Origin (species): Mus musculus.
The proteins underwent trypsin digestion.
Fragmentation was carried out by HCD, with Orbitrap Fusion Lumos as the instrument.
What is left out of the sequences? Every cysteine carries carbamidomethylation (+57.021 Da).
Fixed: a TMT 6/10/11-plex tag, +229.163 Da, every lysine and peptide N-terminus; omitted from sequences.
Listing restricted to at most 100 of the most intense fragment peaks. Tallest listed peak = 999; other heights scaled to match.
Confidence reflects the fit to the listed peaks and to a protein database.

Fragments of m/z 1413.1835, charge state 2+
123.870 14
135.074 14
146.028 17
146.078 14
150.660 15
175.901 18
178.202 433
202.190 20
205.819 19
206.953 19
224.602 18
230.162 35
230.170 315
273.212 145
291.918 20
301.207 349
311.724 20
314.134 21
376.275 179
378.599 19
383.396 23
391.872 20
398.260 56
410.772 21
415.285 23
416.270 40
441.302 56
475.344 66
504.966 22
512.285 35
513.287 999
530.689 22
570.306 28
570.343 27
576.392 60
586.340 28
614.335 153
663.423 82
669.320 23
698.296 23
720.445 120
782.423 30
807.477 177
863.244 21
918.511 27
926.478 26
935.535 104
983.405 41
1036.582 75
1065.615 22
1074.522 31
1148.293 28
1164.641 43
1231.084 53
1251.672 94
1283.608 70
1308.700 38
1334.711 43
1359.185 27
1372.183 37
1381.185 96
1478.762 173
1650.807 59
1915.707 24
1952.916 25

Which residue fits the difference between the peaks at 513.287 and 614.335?
The spacing of 101.048 matches threonine (T), whose residue mass is 101.048.

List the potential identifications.
APN(deam)TPASGANGDGSM(ox)SQTQSGSTVK, 99%

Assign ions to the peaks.
513.29  b3
301.21  b1
230.17  intact tag
376.28  y1
807.48  y6
1478.76  y13-64
614.34  b4
273.21  a1
720.45  y5
935.54  y7
1381.19  precursor-64(2+)
1251.67  y10
663.42  y4
1036.58  y8
1283.61  b12
475.34  y2
576.39  y3
1650.81  y15-64
398.26  b2
1334.71  y11-64
1164.64  y9
782.42  b6
586.34  a4
918.51  y7-17
926.48  b8
314.13  internal-PN(deam)T

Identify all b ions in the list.
b1, b2, b3, b4, b6, b8 and b12.